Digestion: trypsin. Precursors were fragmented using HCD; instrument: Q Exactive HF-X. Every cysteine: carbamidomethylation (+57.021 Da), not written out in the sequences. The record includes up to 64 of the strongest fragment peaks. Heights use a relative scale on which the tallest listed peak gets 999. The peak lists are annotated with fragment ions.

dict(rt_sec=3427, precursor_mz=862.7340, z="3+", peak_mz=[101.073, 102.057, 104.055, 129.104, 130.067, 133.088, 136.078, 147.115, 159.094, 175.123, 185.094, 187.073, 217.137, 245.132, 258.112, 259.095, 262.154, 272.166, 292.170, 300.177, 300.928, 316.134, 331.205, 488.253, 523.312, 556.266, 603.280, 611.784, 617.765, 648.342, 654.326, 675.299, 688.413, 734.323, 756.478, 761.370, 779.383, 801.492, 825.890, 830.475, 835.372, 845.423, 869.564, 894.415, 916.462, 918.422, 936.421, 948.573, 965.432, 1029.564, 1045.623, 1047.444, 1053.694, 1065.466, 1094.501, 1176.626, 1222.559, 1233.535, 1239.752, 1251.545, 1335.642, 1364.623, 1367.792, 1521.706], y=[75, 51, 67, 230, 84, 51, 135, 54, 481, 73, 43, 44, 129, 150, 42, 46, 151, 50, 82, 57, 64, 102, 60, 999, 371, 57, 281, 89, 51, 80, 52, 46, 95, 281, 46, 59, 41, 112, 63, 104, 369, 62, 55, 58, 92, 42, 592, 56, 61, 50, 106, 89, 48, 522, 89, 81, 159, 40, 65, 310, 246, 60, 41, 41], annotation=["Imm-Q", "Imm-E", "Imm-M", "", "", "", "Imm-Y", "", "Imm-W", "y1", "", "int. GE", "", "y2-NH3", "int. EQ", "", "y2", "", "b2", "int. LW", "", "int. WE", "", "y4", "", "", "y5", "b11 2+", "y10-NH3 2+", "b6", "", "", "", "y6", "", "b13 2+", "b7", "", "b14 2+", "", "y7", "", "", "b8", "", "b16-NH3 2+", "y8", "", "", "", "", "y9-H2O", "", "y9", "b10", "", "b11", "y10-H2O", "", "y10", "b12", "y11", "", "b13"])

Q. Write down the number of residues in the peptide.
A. Residue count: 22.

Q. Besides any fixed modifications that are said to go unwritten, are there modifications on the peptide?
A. No.

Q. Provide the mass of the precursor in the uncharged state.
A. First m/z − 1.00728, then × 3: 2585.180 Da.

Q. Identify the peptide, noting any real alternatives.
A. YKGLGEMDAEQLWETTMDPESR
Posterior probability: 99%

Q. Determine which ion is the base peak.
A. The m/z 488.253 peak is y4, meaning the last 4 residues (PESR), charge 1+.

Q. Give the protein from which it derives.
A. DNA gyrase subunit B (gyrB, A0AAW8RA03, Carnobacterium divergens), residues 580 to 601.

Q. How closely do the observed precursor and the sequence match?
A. The deviation from the calculated m/z of 862.7211 is +15.0 ppm.